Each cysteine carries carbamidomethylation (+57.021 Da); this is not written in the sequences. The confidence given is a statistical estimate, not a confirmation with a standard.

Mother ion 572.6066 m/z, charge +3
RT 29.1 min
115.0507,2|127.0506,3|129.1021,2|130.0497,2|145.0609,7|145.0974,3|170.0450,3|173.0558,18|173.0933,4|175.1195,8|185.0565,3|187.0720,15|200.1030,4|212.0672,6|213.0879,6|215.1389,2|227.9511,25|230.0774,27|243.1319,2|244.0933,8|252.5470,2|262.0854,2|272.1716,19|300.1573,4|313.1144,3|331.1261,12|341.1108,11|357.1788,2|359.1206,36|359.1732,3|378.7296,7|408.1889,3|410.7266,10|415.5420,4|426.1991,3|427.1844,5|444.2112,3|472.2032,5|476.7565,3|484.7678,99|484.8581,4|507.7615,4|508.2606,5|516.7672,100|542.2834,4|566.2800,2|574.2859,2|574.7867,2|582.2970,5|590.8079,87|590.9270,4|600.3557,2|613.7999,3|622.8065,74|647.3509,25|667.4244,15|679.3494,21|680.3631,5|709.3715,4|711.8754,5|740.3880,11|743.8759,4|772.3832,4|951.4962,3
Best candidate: DGGELPDPDRM[+15.9949]VVSGR (99%)
Molecular formula: C69H114N22O27S
Precursor mass error: +2.1 ppm
Matched intensity: 80%
Bond coverage: 8 of 15
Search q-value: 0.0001
Source protein: Cell adhesion molecule 2 (CADM2, A0A0P6J3W3)
Measured neutral mass: 1714.798 Da
Marked peaks: 115.0507 is int. GG; 145.0609 is a2; 173.0558 is b2; 175.1195 is y1; 187.0720 is int. GE; 212.0672 is b3-H2O; 213.0879 is int. PD; 215.1389 is int. EL-CO; 230.0774 is b3; 243.1319 is int. EL; 244.0933 is int. GGE; 300.1573 is int. GEL; 331.1261 is a4; 341.1108 is b4-H2O; 357.1788 is int. GGEL; 359.1206 is b4; 378.7296 is y7-CH4SO++; 410.7266 is y7++; 444.2112 is a5; 472.2032 is b5; 484.7678 is y9-CH4SO++; 507.7615 is y9-H2O++; 516.7672 is y9++; 542.2834 is y10-CH4SO++; 574.2859 is y10++; 574.7867 is y10++ isotope; 590.8079 is y11-CH4SO++; 613.7999 is y11-H2O++; 622.8065 is y11++; 647.3509 is y12-CH4SO++; 679.3494 is y12++; 711.8754 is y13-CH4SO++; 743.8759 is y13++; 772.3832 is y14++

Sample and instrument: Species listed for the study: Mus musculus and Heterocephalus glaber. The peptides result from digestion with trypsin. How were the spectra acquired? On Orbitrap Exploris 480, using HCD.